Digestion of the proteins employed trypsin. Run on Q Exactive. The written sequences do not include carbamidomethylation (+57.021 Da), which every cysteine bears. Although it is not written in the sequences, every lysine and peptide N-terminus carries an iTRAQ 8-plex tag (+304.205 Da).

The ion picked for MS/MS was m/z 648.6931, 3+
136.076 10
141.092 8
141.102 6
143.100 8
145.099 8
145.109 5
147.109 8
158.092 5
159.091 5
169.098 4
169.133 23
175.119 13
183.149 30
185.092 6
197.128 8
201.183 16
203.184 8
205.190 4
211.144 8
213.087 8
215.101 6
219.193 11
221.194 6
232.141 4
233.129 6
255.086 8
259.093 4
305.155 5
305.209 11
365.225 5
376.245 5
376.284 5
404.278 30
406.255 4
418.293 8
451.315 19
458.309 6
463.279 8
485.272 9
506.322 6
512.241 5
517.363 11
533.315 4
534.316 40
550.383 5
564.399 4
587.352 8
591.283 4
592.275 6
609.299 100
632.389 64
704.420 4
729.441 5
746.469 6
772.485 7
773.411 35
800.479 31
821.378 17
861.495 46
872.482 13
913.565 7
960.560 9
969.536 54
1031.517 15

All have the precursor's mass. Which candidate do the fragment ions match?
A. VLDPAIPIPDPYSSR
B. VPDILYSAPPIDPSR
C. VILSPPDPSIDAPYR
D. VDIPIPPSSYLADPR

The peptide is VLDPAIPIPDPYSSR (A). Compare the matched b and y ions: 12 for A, 3 for B, 3 for C and 4 for D.

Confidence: 0.99
Labelled peaks: 175.119 y1 +R, 512.241 y4 +YSS, 609.299 y5 +P, 305.155 y5^2, 821.378 y7 +PD, 1031.517 y9 +PI, 404.278 b1 +V, 517.363 b2 +L, 632.389 b3 +D, 729.441 b4 +P, 800.479 b5 +A, 913.565 b6 +I, 158.092 y1-NH3, 591.283 y5-H2O, 592.275 y5-NH3, 376.284 a1, 772.485 a5, 136.076 Y immonium